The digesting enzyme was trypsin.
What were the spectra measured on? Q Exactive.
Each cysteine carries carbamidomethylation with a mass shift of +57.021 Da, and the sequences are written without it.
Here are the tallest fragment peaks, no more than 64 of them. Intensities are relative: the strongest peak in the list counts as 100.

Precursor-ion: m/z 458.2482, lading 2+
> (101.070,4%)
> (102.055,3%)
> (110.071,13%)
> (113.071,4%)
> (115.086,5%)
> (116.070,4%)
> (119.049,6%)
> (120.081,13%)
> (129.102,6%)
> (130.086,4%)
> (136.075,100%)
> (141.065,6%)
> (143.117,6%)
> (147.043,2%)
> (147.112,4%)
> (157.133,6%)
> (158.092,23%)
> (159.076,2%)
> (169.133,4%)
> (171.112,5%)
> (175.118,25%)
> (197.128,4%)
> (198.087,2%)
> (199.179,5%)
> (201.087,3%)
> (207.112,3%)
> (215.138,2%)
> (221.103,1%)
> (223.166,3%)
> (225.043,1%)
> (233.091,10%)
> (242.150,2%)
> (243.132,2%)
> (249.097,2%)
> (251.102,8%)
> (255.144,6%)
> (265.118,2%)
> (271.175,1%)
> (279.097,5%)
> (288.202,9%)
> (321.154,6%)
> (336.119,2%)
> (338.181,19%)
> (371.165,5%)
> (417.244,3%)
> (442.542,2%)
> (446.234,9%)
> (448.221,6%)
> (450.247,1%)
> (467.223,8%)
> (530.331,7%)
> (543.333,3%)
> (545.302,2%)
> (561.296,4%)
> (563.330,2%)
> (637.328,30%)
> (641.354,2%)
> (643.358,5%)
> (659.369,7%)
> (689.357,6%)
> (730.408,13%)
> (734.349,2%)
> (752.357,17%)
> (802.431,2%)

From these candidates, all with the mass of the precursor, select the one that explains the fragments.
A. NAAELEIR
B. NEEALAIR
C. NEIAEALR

The peptide is NAAELEIR (A). b and y ions matched in the spectrum: 6 for A, 2 for B and 2 for C.

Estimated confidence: confident
Fragment assignments: 175.118 = y1; 158.092 = a2; 730.408 = y6; 288.202 = y2; 530.331 = y4; 659.369 = y5; 102.055 = immonium E; 417.244 = y3; 641.354 = y5-H2O; 271.175 = y2-NH3